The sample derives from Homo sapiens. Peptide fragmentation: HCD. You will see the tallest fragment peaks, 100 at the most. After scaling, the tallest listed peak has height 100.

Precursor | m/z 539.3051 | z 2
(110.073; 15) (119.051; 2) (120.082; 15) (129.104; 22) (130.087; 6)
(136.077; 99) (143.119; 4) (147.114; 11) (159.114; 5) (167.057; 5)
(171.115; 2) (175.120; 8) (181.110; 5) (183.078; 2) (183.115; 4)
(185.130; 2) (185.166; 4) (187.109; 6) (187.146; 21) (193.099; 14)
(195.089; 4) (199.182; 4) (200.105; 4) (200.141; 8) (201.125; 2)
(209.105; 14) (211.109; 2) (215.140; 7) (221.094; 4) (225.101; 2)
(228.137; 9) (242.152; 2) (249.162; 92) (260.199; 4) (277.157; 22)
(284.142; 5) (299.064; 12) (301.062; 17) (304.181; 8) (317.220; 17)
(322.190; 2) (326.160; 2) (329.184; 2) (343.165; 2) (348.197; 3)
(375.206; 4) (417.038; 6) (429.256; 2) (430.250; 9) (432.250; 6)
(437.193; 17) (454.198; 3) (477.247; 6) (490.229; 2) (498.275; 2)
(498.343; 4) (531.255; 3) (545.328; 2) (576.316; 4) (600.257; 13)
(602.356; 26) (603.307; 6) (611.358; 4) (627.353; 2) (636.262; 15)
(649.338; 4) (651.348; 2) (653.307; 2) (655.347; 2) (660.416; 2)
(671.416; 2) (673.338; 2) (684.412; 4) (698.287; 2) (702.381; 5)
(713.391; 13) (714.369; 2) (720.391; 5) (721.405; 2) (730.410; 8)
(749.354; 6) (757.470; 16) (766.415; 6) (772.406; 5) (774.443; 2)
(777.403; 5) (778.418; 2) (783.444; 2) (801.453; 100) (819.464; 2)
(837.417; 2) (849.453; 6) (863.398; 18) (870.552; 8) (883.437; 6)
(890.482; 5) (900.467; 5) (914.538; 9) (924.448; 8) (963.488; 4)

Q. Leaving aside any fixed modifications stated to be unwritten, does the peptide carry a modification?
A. No modifications to list.

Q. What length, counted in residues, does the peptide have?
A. The peptide has 10 residues.

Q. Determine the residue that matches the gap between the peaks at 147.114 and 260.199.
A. Spacing 113.085 -> leucine or isoleucine (L/I), residue mass 113.084.

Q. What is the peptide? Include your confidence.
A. YIAQGLDGLK
Confidence in the match: very high, 99%
Runners-up: n/a

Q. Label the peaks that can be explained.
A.
129.104	y1-H2O
130.087	y1-NH3
136.077	immonium Y
143.119	int. GL-CO
147.114	y1
171.115	int. GL
185.130	int. IA
200.105	int. AQ
249.162	a2
260.199	y2
277.157	b2
317.220	y3
343.165	int. GLDG
348.197	b3
432.250	y4
602.356	y6
713.391	y7-NH3
730.410	y7
783.444	y8-H2O
801.453	y8
914.538	y9

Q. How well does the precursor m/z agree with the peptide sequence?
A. The error is +8.4 ppm relative to the theoretical m/z of 539.3006.